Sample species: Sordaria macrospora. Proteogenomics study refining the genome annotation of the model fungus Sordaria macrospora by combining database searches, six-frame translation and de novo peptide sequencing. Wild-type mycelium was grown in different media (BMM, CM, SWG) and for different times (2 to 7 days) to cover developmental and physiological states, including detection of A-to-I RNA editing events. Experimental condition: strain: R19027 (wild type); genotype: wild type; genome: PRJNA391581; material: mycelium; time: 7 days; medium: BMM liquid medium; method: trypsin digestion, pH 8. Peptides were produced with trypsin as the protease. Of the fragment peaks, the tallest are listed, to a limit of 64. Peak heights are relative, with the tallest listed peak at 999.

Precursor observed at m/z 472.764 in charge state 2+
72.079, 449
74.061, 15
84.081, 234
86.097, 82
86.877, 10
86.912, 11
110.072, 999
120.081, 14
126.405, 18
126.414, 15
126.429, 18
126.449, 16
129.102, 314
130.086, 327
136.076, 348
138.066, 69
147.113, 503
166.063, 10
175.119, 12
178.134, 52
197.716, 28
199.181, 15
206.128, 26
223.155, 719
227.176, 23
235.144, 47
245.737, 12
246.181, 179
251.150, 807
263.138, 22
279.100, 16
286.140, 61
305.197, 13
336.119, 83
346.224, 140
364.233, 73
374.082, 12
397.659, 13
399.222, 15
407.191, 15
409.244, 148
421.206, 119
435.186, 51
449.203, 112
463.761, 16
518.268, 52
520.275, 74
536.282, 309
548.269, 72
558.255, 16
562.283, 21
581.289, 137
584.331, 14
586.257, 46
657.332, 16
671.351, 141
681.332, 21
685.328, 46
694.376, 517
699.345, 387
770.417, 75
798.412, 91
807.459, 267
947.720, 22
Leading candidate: HLLGDYVK 0.99
Modified residues: none
Formula: C44H69N11O12
Calculated mass: 943.5127 Da
Matched intensity: 90%
Backbone bonds with an ion: 6 of 7
Protein: Galactose-1-phosphate uridylyltransferase (SMACR_01148, A0A8S8ZRW1)
Organism: Sordaria macrospora
Precursor neutral mass: 943.513 Da
Order not shown by the fragments: G4-D5
Fragment annotation:
- imm(V), 72.079
- imm(K-NH3), 84.081
- imm(L/I), 86.097
- imm(H), 110.072
- y1-H2O, 129.102
- y1-NH3, 130.086
- imm(Y), 136.076
- y1, 147.113
- int LL-CO, 199.181
- a2, 223.155
- int LL, 227.176
- int YV-CO, 235.144
- y2, 246.181
- b2, 251.150
- int YV, 263.138
- int DY, 279.100
- int LGD, 286.140
- int GDY, 336.119
- b3-H2O, 346.224
- b3, 364.233
- int LLGD, 399.222
- y3, 409.244
- int GDYV, 435.186
- int LGDY, 449.203
- p-H2O 2+, 463.761
- b5-H2O, 518.268
- b5, 536.282
- y5, 581.289
- a6, 671.351
- b6-H2O, 681.332
- y6, 694.376
- b6, 699.345
- a7, 770.417
- b7, 798.412
- y7, 807.459